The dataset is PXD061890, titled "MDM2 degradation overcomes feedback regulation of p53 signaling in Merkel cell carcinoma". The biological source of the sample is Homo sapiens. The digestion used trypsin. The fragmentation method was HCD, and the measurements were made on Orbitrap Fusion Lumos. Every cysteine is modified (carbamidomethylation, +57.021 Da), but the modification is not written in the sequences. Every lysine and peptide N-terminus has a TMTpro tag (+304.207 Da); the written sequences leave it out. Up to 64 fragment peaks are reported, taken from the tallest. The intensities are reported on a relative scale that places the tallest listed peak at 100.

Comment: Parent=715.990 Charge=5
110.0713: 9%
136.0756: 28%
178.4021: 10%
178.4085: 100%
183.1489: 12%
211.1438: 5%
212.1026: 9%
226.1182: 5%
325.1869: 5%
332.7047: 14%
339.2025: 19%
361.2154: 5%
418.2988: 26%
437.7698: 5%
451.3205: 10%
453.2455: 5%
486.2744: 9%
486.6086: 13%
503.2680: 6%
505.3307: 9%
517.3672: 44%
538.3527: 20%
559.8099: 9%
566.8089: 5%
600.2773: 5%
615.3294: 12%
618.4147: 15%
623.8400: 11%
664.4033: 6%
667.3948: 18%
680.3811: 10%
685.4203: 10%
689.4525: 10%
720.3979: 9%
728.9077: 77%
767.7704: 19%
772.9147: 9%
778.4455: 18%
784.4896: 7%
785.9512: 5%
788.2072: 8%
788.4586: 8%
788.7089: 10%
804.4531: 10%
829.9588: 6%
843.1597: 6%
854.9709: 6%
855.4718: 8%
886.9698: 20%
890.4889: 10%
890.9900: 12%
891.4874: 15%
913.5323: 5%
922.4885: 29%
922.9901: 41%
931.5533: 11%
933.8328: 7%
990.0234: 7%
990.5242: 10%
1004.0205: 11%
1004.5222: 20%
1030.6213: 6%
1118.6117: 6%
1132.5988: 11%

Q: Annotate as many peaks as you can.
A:
imm(H) 110.0713
imm(Y) 136.0756
int. IP-CO 183.1489
int. IP 211.1438
int. GGP 212.1026
int. PQ 226.1182
int. PLQ 339.2025
b1 418.2988
y1 451.3205
y10+++ 486.2744
y10+++ isotope 486.6086
y6++ 503.2680
b2 517.3672
y2 538.3527
y7++ 559.8099
y8-NH3++ 615.3294
y8++ 623.8400
b3 664.4033
y3 667.3948
y9++ 680.3811
y10-NH3++ 720.3979
y10++ 728.9077
b11++ 772.9147
b5 778.4455
y4 804.4531
b13++ 886.9698
y5 891.4874
b14++ 922.4885
b14++ isotope 922.9901
b15++ 1004.0205
b15++ isotope 1004.5222
y7 1118.6117

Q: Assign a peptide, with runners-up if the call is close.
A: LVM(+15.99)GGPQQLYHLDAYIPLQINSHESK
Confidence: 99%

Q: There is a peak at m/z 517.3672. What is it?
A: The peak at m/z 517.3672 belongs to b2, i.e. the first 2 residues (LV), charge 1+.